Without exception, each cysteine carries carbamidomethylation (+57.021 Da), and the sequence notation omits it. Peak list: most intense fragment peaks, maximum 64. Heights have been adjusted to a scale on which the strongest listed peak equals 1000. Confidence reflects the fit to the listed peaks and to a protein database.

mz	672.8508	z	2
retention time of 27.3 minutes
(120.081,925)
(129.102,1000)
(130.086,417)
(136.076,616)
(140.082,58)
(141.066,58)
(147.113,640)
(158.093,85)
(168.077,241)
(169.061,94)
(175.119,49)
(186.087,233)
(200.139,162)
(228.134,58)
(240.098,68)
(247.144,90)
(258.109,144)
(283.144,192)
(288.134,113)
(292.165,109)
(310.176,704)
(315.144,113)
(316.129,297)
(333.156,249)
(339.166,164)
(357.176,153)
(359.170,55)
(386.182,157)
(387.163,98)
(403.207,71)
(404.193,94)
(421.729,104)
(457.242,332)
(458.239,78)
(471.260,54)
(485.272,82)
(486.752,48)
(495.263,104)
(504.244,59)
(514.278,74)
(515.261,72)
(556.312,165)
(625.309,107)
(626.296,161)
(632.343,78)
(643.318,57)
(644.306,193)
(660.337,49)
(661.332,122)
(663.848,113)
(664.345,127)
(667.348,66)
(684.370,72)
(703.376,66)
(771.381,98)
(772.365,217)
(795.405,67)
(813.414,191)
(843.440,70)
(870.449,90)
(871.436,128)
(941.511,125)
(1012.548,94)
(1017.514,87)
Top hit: QGFAKEQVFYK
Confidence: 0.99
PTMs: none
Elemental formula: C64H93N15O17
Calculated monoisotopic mass: 1343.6874 Da
Mass error: -0.3 ppm
Intensity explained: 87%
Backbone bonds with an ion: 9 of 10
Observed mass: 1343.687 Da
Interpreted peaks:
mz,ion
120.081,Imm-F
129.102,y1-H2O
130.086,y1-NH3
136.076,Imm-Y
147.113,y1
158.093,a2
168.077,b2-H2O
169.061,b2-NH3
186.087,b2
200.139,internal-AK
228.134,internal-QV
240.098,internal-EQ-H2O
247.144,internal-VF
258.109,internal-EQ
292.165,y2-H2O
310.176,y2
315.144,b3-H2O
316.129,b3-NH3
333.156,b3
339.166,internal-EQV-H2O
357.176,internal-EQV
386.182,b4-H2O
387.163,b4-NH3
404.193,b4
457.242,y3
471.260,y7++
485.272,internal-KEQV
504.244,internal-EQVF
514.278,b5-H2O
515.261,b5-NH3
556.312,y4
643.318,b6-H2O
644.306,b6-NH3
661.332,b6
663.848,precursor-H2O++
664.345,precursor-H2O++ M+1
667.348,y5-NH3
684.370,y5
771.381,b7-H2O
772.365,b7-NH3
795.405,y6-H2O
813.414,y6
870.449,b8-H2O
871.436,b8-NH3
941.511,y7
1012.548,y8
1017.514,b9-H2O

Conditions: Sample details: run type: standard. Fragmentation | HCD. Origin: chemical peptide synthesis.